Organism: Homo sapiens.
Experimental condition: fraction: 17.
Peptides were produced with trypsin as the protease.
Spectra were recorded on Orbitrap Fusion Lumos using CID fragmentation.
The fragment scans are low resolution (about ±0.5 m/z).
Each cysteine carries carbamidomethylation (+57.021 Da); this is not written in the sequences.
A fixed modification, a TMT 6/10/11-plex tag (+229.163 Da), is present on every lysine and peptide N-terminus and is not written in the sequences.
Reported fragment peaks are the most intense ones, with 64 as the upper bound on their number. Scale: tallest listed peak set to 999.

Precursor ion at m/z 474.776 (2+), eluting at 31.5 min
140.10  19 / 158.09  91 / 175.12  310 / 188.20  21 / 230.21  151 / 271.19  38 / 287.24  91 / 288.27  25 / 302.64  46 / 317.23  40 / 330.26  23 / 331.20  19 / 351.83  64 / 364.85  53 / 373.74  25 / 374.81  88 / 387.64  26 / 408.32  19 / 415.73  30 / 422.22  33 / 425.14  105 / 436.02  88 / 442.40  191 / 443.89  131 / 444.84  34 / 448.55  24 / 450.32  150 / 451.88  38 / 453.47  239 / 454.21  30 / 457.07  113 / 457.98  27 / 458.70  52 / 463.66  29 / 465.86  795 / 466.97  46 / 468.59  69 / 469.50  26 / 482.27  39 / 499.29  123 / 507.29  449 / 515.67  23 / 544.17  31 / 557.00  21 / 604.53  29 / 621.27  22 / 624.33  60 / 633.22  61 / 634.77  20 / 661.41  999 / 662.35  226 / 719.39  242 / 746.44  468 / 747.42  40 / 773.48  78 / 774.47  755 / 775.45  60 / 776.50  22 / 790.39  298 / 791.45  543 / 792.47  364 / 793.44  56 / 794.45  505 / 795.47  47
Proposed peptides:
- GYGPGIR - firm
PTMs: only the fixed ones | Molecular formula: C40[13C]4H70N11[15N]O11 | Cleavages seen: 5 of 6 | From protein: AP-4 complex subunit mu-1 (AP4M1, O00189) | Protein positions: 243-249 | Measured neutral mass: 947.537 Da | Order not shown by the fragments: P4-G5
Fragment annotation:
140.10  19 unknown / 158.09  91 y1-NH3 / 175.12  310 y1 / 188.20  21 unknown / 230.21  151 unknown / 271.19  38 y2-NH3 / 287.24  91 b1 / 288.27  25 y2 / 302.64  46 unknown / 317.23  40 unknown / 330.26  23 unknown / 331.20  19 unknown / 351.83  64 unknown / 364.85  53 unknown / 373.74  25 unknown / 374.81  88 unknown / 387.64  26 unknown / 408.32  19 unknown / 415.73  30 unknown / 422.22  33 a2 / 425.14  105 unknown / 436.02  88 unknown / 442.40  191 y4 / 443.89  131 unknown / 444.84  34 unknown / 448.55  24 unknown / 450.32  150 b2 / 451.88  38 unknown / 453.47  239 unknown / 454.21  30 unknown / 457.07  113 unknown / 457.98  27 unknown / 458.70  52 unknown / 463.66  29 unknown / 465.86  795 precursor-H2O++ / 466.97  46 unknown / 468.59  69 unknown / 469.50  26 unknown / 482.27  39 y5-NH3 / 499.29  123 y5 / 507.29  449 b3 / 515.67  23 unknown / 544.17  31 unknown / 557.00  21 unknown / 604.53  29 unknown / 621.27  22 unknown / 624.33  60 unknown / 633.22  61 unknown / 634.77  20 unknown / 661.41  999 b5 / 662.35  226 y6 / 719.39  242 unknown / 746.44  468 unknown / 747.42  40 unknown / 773.48  78 unknown / 774.47  755 b6 / 775.45  60 b6 isotope / 776.50  22 unknown / 790.39  298 unknown / 791.45  543 unknown / 792.47  364 unknown / 793.44  56 unknown / 794.45  505 unknown / 795.47  47 unknown